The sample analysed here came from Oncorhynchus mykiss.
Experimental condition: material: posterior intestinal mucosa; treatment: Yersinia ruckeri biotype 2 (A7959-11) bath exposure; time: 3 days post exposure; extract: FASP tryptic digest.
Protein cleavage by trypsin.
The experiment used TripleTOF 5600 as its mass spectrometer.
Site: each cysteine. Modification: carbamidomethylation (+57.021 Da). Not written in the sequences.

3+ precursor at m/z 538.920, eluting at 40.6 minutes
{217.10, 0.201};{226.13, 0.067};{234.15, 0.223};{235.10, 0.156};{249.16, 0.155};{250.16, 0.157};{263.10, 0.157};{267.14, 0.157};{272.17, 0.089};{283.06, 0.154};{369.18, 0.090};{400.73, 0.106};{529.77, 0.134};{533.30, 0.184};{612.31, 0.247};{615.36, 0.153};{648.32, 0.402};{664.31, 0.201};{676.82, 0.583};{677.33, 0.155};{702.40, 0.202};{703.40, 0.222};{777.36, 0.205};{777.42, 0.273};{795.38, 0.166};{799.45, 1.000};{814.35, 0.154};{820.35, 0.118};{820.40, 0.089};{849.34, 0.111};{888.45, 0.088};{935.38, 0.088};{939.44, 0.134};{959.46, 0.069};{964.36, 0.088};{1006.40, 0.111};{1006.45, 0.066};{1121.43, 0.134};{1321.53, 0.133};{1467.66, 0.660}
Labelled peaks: y2 234.15; y5 533.30; y6 648.32; y7 795.38; y11^2 612.31; y12^2 676.82; y13 1467.66; b2 263.10; b7 820.35; a2 235.10
Top candidate: FDEGRNTFDGELSK (99%)
Modifications: none
Chemical formula: C69H103N19O26
Calculated monoisotopic mass: 1613.7322 Da
Explained intensity: 37%
Observed mass: 1613.738 Da